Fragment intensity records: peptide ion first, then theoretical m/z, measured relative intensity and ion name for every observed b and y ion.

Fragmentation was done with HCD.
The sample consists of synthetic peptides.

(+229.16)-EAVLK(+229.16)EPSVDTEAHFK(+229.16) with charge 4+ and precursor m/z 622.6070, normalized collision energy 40
330.7052 31 y3++
359.2128 10 b1
366.2237 9 y4++
376.2757 86 y1
430.2499 13 b2
481.2689 4 y6++
500.3338 23 b5++
523.3442 100 y2
529.3184 21 b3
538.7823 2 y7++
564.8551 51 b6++
613.3815 5 b7++
642.4024 11 b4
656.8975 25 b8++
660.4031 26 y3
680.3589 4 y10++
706.4317 14 b9++
731.4402 13 y4
763.9451 61 b10++
814.4690 18 b11++
860.4828 5 y5
878.9903 36 b12++
914.5089 12 b13++
923.5092 3 y12++
961.5305 4 y6
999.6603 2 b5
1076.5574 4 y7
1128.7029 4 b6

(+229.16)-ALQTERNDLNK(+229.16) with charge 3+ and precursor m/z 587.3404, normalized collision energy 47
301.2073 100 b1
302.2050 13 y3++
376.2757 66 y1
414.2914 84 b2
464.7743 11 b6++
490.3187 68 y2
494.7905 6 y6++
521.7958 4 b7++
542.3500 89 b3
579.3093 41 b8++
603.4027 47 y3
643.3976 33 b4
692.8727 6 b10++
718.4297 16 y4
730.4069 5 y10++
772.4402 26 b5
832.4726 18 y5
1157.6112 5 b8

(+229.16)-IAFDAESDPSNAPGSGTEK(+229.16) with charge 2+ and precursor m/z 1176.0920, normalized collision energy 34
343.2543 14 b1
376.2757 18 y1
414.2914 13 b2
505.3183 3 y2
561.3598 6 b3
663.3875 5 y4
676.3867 35 b4
747.4238 7 b5
750.4195 3 y5
876.4664 15 b6
904.4937 52 y7
963.4985 4 b7
975.5308 10 y8
1078.5254 60 b8
1089.5737 4 y9
1176.6058 100 y10
1273.6586 44 y11
1376.6532 8 b11
1447.6903 11 b12
1475.7175 4 y13